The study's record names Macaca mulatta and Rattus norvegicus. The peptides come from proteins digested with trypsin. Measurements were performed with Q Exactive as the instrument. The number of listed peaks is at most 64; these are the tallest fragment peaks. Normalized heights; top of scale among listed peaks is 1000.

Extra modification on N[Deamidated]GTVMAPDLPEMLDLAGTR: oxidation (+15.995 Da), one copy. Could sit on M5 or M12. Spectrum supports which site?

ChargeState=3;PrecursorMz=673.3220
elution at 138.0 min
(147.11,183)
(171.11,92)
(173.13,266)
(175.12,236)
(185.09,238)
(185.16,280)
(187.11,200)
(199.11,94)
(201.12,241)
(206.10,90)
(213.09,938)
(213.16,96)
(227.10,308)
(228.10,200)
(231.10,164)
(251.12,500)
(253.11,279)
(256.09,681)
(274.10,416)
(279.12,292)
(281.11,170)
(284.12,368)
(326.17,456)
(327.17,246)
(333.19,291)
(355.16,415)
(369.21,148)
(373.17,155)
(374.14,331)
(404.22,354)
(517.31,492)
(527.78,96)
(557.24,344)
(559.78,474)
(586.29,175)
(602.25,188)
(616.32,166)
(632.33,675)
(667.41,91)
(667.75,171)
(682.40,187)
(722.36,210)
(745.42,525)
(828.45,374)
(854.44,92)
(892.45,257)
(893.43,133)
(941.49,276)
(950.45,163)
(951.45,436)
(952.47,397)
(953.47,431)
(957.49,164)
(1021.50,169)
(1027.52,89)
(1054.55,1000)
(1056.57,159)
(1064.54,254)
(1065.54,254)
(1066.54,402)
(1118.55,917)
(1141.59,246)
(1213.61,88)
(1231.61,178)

Result: site M12, N[Deamidated]GTVMAPDLPEM[Oxidation]LDLAGTR. A modification at M12 accounts for y10++ at 559.78, y8 at 892.45 and y10 at 1118.55, whereas one at M5 does not.

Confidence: firm
Peak annotations: 175.12 = y1, 256.09 = b3-H2O, 274.10 = b3, 284.12 = int(APD), 326.17 = int(PDL), 333.19 = y3, 355.16 = b4-H2O, 373.17 = b4, 374.14 = int(PEM[Oxidation]), 404.22 = y4, 517.31 = y5, 527.78 = y10-CH4SO++, 557.24 = b6-H2O, 559.78 = y10++, 602.25 = int(PEM[Oxidation]LD), 616.32 = y11++, 632.33 = y6, 722.36 = y13++, 745.42 = y7, 828.45 = y8-CH4SO, 892.45 = y8, 957.49 = y9-CH4SO, 1021.50 = y9, 1054.55 = y10-CH4SO, 1118.55 = y10, 1213.61 = y11-H2O, 1231.61 = y11